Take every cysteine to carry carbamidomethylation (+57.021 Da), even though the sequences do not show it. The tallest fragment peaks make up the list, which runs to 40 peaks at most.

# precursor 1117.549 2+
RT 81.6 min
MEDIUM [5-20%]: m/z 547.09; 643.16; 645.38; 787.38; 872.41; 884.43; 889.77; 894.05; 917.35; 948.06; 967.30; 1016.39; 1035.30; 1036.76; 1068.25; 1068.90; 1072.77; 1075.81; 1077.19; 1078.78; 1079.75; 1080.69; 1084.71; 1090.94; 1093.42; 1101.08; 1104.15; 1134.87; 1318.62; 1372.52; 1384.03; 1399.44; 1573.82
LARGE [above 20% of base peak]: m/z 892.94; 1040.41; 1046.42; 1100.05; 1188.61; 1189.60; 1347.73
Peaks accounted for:
mz,ion
917.35,b8
1046.42,b9
1068.25,y19²⁺
1188.61,y11
1189.60,y11 M+1
Proposed sequence: VEAM[Oxidation]IEDLEPFEGQALLDAK [60%]

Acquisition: Peptides were produced with trypsin as the protease. The method of fragmentation was CID. Expect fragment mass errors of up to 0.5 m/z.